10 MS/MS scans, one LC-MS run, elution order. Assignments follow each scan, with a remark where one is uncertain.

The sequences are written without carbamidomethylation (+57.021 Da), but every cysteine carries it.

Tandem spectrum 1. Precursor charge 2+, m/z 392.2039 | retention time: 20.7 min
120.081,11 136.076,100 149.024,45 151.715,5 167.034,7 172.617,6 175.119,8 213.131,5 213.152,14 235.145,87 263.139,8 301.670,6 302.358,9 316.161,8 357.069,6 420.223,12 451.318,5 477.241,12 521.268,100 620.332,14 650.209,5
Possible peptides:
1. YVTSTGR	very strong
Molecular formula: C33H54N10O12; Precursor error: +1.2 ppm; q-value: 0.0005; Observed mass: 782.393 Da; Order not shown by the fragments: S4-G6
Labelled peaks:
120.081,11(?) 136.076,100(imm(Y)) 149.024,45(?) 151.715,5(?) 167.034,7(?) 172.617,6(?) 175.119,8(y1+) 213.131,5(?) 213.152,14(?) 235.145,87(a2+) 263.139,8(b2+) 301.670,6(y6-H2O++) 302.358,9(?) 316.161,8(y3-NH3+) 357.069,6(?) 420.223,12(y4+) 451.318,5(?) 477.241,12(?) 521.268,100(y5+) 620.332,14(y6+) 650.209,5(?)

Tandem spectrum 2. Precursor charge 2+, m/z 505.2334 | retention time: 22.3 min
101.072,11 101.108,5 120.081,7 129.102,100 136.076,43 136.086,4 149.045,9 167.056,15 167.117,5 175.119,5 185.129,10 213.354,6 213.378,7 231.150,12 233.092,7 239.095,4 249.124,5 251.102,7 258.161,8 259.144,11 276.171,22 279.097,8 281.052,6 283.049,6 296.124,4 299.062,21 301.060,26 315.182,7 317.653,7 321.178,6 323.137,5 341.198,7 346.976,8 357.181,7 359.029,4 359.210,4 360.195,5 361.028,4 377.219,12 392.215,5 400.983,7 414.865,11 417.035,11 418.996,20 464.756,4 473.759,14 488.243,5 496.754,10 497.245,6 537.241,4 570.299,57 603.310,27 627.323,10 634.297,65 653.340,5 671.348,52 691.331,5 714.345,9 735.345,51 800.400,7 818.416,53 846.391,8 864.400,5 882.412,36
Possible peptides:
1. YDQPNASSK	strong
Molecular formula: C42H64N12O17; Precursor error: +1.0 ppm; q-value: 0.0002; Observed mass: 1008.452 Da; Order not shown by the fragments: P4-N5, S7-K9
Labelled peaks:
101.072,11(imm(Q)) 101.108,5(imm(K)) 120.081,7(?) 129.102,100(y1-H2O+) 136.076,43(imm(Y)) 136.086,4(?) 149.045,9(?) 167.056,15(?) 167.117,5(?) 175.119,5(?) 185.129,10(?) 213.354,6(?) 213.378,7(?) 231.150,12(?) 233.092,7(?) 239.095,4(?) 249.124,5(?) 251.102,7(a2+) 258.161,8(?) 259.144,11(?) 276.171,22(?) 279.097,8(b2+) 281.052,6(?) 283.049,6(?) 296.124,4(?) 299.062,21(?) 301.060,26(?) 315.182,7(?) 317.653,7(?) 321.178,6(y3+) 323.137,5(?) 341.198,7(?) 346.976,8(?) 357.181,7(y7-H2O++) 359.029,4(?) 359.210,4(?) 360.195,5(?) 361.028,4(?) 377.219,12(?) 392.215,5(y4+) 400.983,7(?) 414.865,11(?) 417.035,11(?) 418.996,20(?) 464.756,4(?) 473.759,14(?) 488.243,5(y5-H2O+) 496.754,10(?) 497.245,6(?) 537.241,4(?) 570.299,57(?) 603.310,27(y6+) 627.323,10(?) 634.297,65(?) 653.340,5(?) 671.348,52(?) 691.331,5(?) 714.345,9(y7-NH3+) 735.345,51(?) 800.400,7(?) 818.416,53(?) 846.391,8(y8+) 864.400,5(?) 882.412,36(?)
Apparently also in the isolation window: KFTPSM[Oxidation]QR, charge 2, m/z 505.76; its peaks: y1+ at 175.119 | b2+ at 276.171 | b3+ at 377.219 | y5+ at 634.297 | y6+ at 735.345 | y7+ at 882.412

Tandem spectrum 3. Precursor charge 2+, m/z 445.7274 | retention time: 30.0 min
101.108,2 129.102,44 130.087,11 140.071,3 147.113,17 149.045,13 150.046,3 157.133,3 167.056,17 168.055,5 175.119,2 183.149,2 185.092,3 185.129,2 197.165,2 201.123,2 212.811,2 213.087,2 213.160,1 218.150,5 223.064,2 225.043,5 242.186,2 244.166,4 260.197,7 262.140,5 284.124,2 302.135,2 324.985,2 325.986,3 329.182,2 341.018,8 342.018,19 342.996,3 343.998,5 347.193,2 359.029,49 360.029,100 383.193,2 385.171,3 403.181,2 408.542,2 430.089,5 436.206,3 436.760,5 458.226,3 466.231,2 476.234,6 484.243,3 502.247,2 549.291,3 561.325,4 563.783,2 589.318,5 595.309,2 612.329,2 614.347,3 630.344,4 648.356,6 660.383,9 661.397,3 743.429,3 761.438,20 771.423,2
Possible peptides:
1. ETALEEAK	strong
Molecular formula: C37H63N9O16; Precursor error: +1.1 ppm; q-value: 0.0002; Observed mass: 889.440 Da; Order not shown by the fragments: E1-A3
Labelled peaks:
101.108,2(imm(K)) 129.102,44(y1-H2O+) 130.087,11(y1-NH3+) 140.071,3(?) 147.113,17(y1+) 149.045,13(?) 150.046,3(?) 157.133,3(?) 167.056,17(?) 168.055,5(?) 175.119,2(?) 183.149,2(?) 185.092,3(?) 185.129,2(?) 197.165,2(?) 201.123,2(y2-NH3+) 212.811,2(?) 213.087,2(b2-H2O+) 213.160,1(?) 218.150,5(y2+) 223.064,2(?) 225.043,5(?) 242.186,2(?) 244.166,4(?) 260.197,7(?) 262.140,5(?) 284.124,2(b3-H2O+) 302.135,2(b3+) 324.985,2(?) 325.986,3(?) 329.182,2(y3-H2O+) 341.018,8(?) 342.018,19(?) 342.996,3(?) 343.998,5(?) 347.193,2(y3+) 359.029,49(?) 360.029,100(?) 383.193,2(?) 385.171,3(?) 403.181,2(?) 408.542,2(?) 430.089,5(?) 436.206,3(?) 436.760,5(?) 458.226,3(y4-H2O+) 466.231,2(?) 476.234,6(y4+) 484.243,3(?) 502.247,2(?) 549.291,3(?) 561.325,4(?) 563.783,2(?) 589.318,5(y5+) 595.309,2(?) 612.329,2(?) 614.347,3(?) 630.344,4(?) 648.356,6(?) 660.383,9(?) 661.397,3(?) 743.429,3(?) 761.438,20(?) 771.423,2(?)

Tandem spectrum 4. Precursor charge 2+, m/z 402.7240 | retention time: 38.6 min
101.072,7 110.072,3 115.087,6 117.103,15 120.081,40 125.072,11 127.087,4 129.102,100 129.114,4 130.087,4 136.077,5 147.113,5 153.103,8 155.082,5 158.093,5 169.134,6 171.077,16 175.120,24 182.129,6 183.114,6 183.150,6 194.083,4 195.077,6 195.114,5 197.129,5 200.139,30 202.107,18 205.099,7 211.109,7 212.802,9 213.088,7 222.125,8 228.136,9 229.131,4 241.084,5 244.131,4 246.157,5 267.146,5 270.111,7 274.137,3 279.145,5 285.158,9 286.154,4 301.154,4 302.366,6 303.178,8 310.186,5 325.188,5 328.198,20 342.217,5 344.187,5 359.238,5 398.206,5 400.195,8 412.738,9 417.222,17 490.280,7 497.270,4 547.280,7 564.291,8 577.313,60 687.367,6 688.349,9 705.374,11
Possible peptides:
1. VQSMLAR	very strong
Molecular formula: C33H61N11O10S; Precursor error: +1.4 ppm; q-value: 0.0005; Observed mass: 803.433 Da; Order not shown by the fragments: none
Labelled peaks:
101.072,7(imm(Q)) 110.072,3(?) 115.087,6(?) 117.103,15(?) 120.081,40(?) 125.072,11(?) 127.087,4(?) 129.102,100(?) 129.114,4(imm(R)) 130.087,4(?) 136.077,5(?) 147.113,5(?) 153.103,8(?) 155.082,5(?) 158.093,5(y1-NH3+) 169.134,6(?) 171.077,16(?) 175.120,24(y1+) 182.129,6(?) 183.114,6(?) 183.150,6(?) 194.083,4(?) 195.077,6(?) 195.114,5(?) 197.129,5(?) 200.139,30(a2+) 202.107,18(?) 205.099,7(?) 211.109,7(b2-NH3+) 212.802,9(?) 213.088,7(?) 222.125,8(?) 228.136,9(b2+) 229.131,4(y2-NH3+) 241.084,5(?) 244.131,4(?) 246.157,5(y2+) 267.146,5(?) 270.111,7(?) 274.137,3(?) 279.145,5(?) 285.158,9(?) 286.154,4(?) 301.154,4(?) 302.366,6(?) 303.178,8(?) 310.186,5(?) 325.188,5(?) 328.198,20(?) 342.217,5(y3-NH3+) 344.187,5(y6-H2O++) 359.238,5(y3+) 398.206,5(?) 400.195,8(?) 412.738,9(?) 417.222,17(?) 490.280,7(y4+) 497.270,4(?) 547.280,7(?) 564.291,8(?) 577.313,60(y5+) 687.367,6(y6-H2O+) 688.349,9(y6-NH3+) 705.374,11(y6+)

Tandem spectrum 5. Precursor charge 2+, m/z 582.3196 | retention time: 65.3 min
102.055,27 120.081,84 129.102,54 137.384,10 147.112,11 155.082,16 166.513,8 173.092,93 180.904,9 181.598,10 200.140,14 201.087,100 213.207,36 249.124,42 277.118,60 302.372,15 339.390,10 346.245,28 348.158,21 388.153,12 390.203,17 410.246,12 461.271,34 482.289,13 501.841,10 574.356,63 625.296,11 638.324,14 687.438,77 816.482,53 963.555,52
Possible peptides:
1. AEFEILDAKK	very strong
Molecular formula: C53H86N12O17; Precursor error: +1.1 ppm; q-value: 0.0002; Observed mass: 1162.625 Da; Order not shown by the fragments: A1-E2, A8-K9
Labelled peaks:
102.055,27(imm(E)) 120.081,84(imm(F)) 129.102,54(y1-H2O+) 137.384,10(?) 147.112,11(y1+) 155.082,16(?) 166.513,8(?) 173.092,93(a2+) 180.904,9(?) 181.598,10(?) 200.140,14(internal-AK) 201.087,100(b2+) 213.207,36(?) 249.124,42(internal-EF-CO) 277.118,60(internal-EF) 302.372,15(?) 339.390,10(?) 346.245,28(y3+) 348.158,21(b3+) 388.153,12(?) 390.203,17(internal-FEI) 410.246,12(?) 461.271,34(y4+) 482.289,13(?) 501.841,10(?) 574.356,63(y5+) 625.296,11(?) 638.324,14(?) 687.438,77(y6+) 816.482,53(y7+) 963.555,52(y8+)

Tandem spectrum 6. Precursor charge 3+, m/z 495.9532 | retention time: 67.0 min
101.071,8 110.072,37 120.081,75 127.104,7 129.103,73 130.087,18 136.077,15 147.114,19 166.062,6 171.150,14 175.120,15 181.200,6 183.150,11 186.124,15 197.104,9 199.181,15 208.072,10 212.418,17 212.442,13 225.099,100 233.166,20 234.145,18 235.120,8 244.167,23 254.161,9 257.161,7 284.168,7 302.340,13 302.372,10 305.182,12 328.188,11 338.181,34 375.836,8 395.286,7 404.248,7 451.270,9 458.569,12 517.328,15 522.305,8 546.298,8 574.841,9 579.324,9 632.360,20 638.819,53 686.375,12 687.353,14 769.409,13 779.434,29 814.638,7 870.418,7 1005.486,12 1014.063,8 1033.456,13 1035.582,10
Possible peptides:
1. SHILAGKFDLVASK	very strong
Molecular formula: C68H112N18O19; Precursor error: +1.8 ppm; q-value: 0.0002; Observed mass: 1484.838 Da; Order not shown by the fragments: S1-H2
Labelled peaks:
101.071,8(?) 110.072,37(imm(H)) 120.081,75(imm(F)) 127.104,7(?) 129.103,73(y1-H2O+) 130.087,18(y1-NH3+) 136.077,15(?) 147.114,19(y1+) 166.062,6(?) 171.150,14(?) 175.120,15(?) 181.200,6(?) 183.150,11(?) 186.124,15(internal-GK) 197.104,9(a2+) 199.181,15(?) 208.072,10(?) 212.418,17(?) 212.442,13(?) 225.099,100(b2+) 233.166,20(?) 234.145,18(y2+) 235.120,8(?) 244.167,23(?) 254.161,9(?) 257.161,7(internal-AGK) 284.168,7(?) 302.340,13(?) 302.372,10(?) 305.182,12(y3+) 328.188,11(internal-DLV) 338.181,34(b3+) 375.836,8(?) 395.286,7(?) 404.248,7(y4+) 451.270,9(b4+) 458.569,12(?) 517.328,15(y5+) 522.305,8(b5+) 546.298,8(?) 574.841,9(y11++) 579.324,9(b6+) 632.360,20(y6+) 638.819,53(?) 686.375,12(?) 687.353,14(?) 769.409,13(?) 779.434,29(y7+) 814.638,7(?) 870.418,7(?) 1005.486,12(?) 1014.063,8(?) 1033.456,13(?) 1035.582,10(y10+)

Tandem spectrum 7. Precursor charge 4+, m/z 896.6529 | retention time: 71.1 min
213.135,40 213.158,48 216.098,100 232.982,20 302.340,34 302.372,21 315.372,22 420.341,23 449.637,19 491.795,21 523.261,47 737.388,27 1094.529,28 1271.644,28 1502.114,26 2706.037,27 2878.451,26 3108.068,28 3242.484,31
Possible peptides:
1. TNLPSSSSCASHATVNTEDDSNLTNNETISNFR	weak
Observed mass: 3582.582 Da
Labelled peaks:
213.135,40(?) 213.158,48(?) 216.098,100(b2+) 232.982,20(?) 302.340,34(?) 302.372,21(?) 315.372,22(?) 420.341,23(?) 449.637,19(?) 491.795,21(?) 523.261,47(y4+) 737.388,27(y6+) 1094.529,28(y9+) 1271.644,28(?) 1502.114,26(?) 2706.037,27(?) 2878.451,26(?) 3108.068,28(?) 3242.484,31(?)

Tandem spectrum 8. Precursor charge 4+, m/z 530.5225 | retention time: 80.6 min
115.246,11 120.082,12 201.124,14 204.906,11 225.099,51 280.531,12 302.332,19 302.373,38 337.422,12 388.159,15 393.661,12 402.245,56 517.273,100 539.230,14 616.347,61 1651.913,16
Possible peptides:
1. SHYTETDKDVITLVDLNR	strong
Molecular formula: C91H147N25O33; Precursor error: +0.7 ppm; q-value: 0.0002; Observed mass: 2118.061 Da; Order not shown by the fragments: S1-H2, T4-D9, V10-L13, L16-R18
Labelled peaks:
115.246,11(?) 120.082,12(?) 201.124,14(?) 204.906,11(?) 225.099,51(b2+) 280.531,12(?) 302.332,19(?) 302.373,38(?) 337.422,12(?) 388.159,15(b3+) 393.661,12(?) 402.245,56(y3+) 517.273,100(y4+) 539.230,14(b9++) 616.347,61(y5+) 1651.913,16(?)

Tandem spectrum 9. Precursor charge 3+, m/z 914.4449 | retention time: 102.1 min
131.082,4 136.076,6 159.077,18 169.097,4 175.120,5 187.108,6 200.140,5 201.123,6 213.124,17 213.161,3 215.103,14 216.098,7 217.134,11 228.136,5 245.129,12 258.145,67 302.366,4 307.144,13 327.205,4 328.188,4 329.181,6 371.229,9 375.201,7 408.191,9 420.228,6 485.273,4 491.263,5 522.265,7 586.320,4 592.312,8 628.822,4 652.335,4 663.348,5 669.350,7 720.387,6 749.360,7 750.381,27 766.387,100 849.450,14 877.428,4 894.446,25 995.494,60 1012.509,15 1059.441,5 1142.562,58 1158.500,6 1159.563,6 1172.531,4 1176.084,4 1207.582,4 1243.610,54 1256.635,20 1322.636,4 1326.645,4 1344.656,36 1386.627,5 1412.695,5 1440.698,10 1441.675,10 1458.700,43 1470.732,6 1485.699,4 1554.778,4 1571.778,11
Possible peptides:
1. VDISTDM[Oxidation]LGSHVDVPFYVSATALCK	very strong
Molecular formula: C120H189N29O40S2; Precursor error: +1.5 ppm; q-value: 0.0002; Observed mass: 2740.313 Da; Order not shown by the fragments: V1-D2, S4-H11, P15-F16, C24-K25
Labelled peaks:
131.082,4(?) 136.076,6(imm(Y)) 159.077,18(?) 169.097,4(?) 175.120,5(?) 187.108,6(a2+) 200.140,5(?) 201.123,6(?) 213.124,17(?) 213.161,3(?) 215.103,14(b2+) 216.098,7(?) 217.134,11(?) 228.136,5(?) 245.129,12(?) 258.145,67(internal-LGS) 302.366,4(?) 307.144,13(y2+) 327.205,4(?) 328.188,4(b3+) 329.181,6(?) 371.229,9(?) 375.201,7(?) 408.191,9(internal-PFY) 420.228,6(y3+) 485.273,4(?) 491.263,5(y4+) 522.265,7(?) 586.320,4(?) 592.312,8(y5+) 628.822,4(y11++) 652.335,4(?) 663.348,5(y6+) 669.350,7(y12-H2O++) 720.387,6(?) 749.360,7(?) 750.381,27(y7+) 766.387,100(?) 849.450,14(y8+) 877.428,4(?) 894.446,25(?) 995.494,60(y9-NH3+) 1012.509,15(y9+) 1059.441,5(?) 1142.562,58(y10-NH3+) 1158.500,6(?) 1159.563,6(?) 1172.531,4(b11+) 1176.084,4(?) 1207.582,4(y22++) 1243.610,54(?) 1256.635,20(y11+) 1322.636,4(?) 1326.645,4(?) 1344.656,36(?) 1386.627,5(b13+) 1412.695,5(?) 1440.698,10(?) 1441.675,10(?) 1458.700,43(?) 1470.732,6(y13+) 1485.699,4(b14+) 1554.778,4(?) 1571.778,11(?)

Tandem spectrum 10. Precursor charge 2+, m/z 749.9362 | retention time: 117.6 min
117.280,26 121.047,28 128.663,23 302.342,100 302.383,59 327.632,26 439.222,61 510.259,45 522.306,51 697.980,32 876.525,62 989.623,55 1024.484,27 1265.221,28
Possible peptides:
1. [Gln->pyro-Glu]-QDVLALQLISLFR	strong
Molecular formula: C70H115N17O19; Precursor error: +1.6 ppm; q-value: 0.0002; Observed mass: 1497.858 Da; Order not shown by the fragments: Q1-L4, Q7-I9, S10-R13
Labelled peaks:
117.280,26(?) 121.047,28(?) 128.663,23(?) 302.342,100(?) 302.383,59(?) 327.632,26(?) 439.222,61(b4+) 510.259,45(b5+) 522.306,51(y4+) 697.980,32(?) 876.525,62(y7+) 989.623,55(y8+) 1024.484,27(?) 1265.221,28(?)

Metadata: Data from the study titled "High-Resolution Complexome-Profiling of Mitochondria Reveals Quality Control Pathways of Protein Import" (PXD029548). The sample was prepared from Saccharomyces cerevisiae. Sample conditions: material: isolated mitochondria; extract: digitonin-solubilised protein complexes, blue native gel slice; fraction: gel slice 113. Digestion was done with trypsin. The mass spectrometer used for acquisition was Orbitrap Exploris 480.